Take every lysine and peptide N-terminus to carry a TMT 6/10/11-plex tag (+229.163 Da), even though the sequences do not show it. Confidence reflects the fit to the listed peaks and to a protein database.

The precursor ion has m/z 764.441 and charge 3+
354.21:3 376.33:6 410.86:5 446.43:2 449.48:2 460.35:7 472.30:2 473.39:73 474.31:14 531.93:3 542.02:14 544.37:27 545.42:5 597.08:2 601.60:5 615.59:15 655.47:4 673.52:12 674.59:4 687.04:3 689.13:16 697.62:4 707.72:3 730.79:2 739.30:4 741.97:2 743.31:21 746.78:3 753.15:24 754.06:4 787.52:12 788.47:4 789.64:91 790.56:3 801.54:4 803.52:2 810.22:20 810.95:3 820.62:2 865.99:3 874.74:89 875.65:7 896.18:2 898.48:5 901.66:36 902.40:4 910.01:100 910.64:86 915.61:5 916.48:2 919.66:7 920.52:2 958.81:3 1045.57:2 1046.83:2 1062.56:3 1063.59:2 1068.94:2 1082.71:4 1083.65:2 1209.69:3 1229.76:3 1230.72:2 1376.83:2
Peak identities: y1 +K = 376.33, y2 +P = 473.39, y3 +A = 544.37, y4 +E = 673.52, y5 +N = 787.52, y6 +Q = 915.61, y7 +F = 1062.56, y7 2+ = 531.93, y8 +F = 1209.69, y9 2+ +Y = 687.04, b5 = 820.62, b5 2+ = 410.86, b6 +V = 919.66, b6 2+ = 460.35, b7 +Y = 1082.71, b7 2+ = 542.02, b8 +F = 1229.76, b8 2+ = 615.59, b9 +F = 1376.83, b9 2+ = 689.13, b10 2+ +Q = 753.15, b11 2+ +N = 810.22, b12 2+ +E = 874.74, b13 2+ +A = 910.01, b14 2+ +P = 958.81, y4-H2O = 655.47, y7-NH3 = 1045.57, y2 iso1 = 474.31, y3 iso1 = 545.42, y4 iso1 = 674.59, y5 iso1 = 788.47, y6 iso1 = 916.48, b6 iso1 = 920.52, y7 iso1 = 1063.59, b7 iso1 = 1083.65, b8 iso1 = 1230.72
Ranked matches: {"LQHVLVYFFQNEAPK": "firm, 99%"}
Molecular formula: C104[13C]8H169N23[15N]2O26
Share of listed intensity explained: 62%
Cleavages seen: 10 of 14
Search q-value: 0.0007
Protein match: Ubiquitin carboxyl-terminal hydrolase 28 (USP28, Q96RU2)
Location: 825-839
Species: Homo sapiens

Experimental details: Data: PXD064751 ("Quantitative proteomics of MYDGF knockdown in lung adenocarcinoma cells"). The sample was prepared from Homo sapiens. The protease here was trypsin. How were the spectra acquired? On Orbitrap Fusion Lumos, using CID. Fragment masses are of low resolution, good to about 0.5 m/z.